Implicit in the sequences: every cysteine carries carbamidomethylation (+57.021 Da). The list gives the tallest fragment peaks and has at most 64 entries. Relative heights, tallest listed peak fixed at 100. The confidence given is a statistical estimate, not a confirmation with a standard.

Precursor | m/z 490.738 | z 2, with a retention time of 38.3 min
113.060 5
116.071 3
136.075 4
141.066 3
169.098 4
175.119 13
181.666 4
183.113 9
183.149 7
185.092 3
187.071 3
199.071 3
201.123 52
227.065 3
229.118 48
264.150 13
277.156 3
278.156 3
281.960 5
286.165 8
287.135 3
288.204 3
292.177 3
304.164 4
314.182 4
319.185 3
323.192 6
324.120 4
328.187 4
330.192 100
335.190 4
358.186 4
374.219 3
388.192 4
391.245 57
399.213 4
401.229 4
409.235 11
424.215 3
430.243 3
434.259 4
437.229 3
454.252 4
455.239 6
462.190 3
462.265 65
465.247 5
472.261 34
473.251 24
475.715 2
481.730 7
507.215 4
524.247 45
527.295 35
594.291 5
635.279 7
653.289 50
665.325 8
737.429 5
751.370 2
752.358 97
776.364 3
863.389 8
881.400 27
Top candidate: VEVEGYER
Confidence: 99%
Competing matches: nothing close
Theoretical neutral mass: 979.4611 Da | Explained intensity: 43% | Protein match: Uncharacterized protein (Rv1778c, O33181) | Residues: 122-129 | Species: Mycobacterium tuberculosis | Observed mass: 979.461 Da | Order not fixed by the main ion series: G5-Y6
Fragment matches:
imm. Y	136.08
y(1)	175.12
internal-EG	187.07
a(2)	201.12
b(2)	229.12
y(2)-NH3	287.14
y(2)	304.16
b(3)	328.19
precursor-H2O++	481.73
y(4)-NH3	507.22
y(4)	524.25
y(5)-H2O	635.28
y(5)	653.29
y(6)	752.36
y(7)-H2O	863.39
y(7)	881.40

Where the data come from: Sample: Mycobacterium tuberculosis H37Rv. The proteins were cleaved with trypsin. Acquired on Orbitrap Eclipse.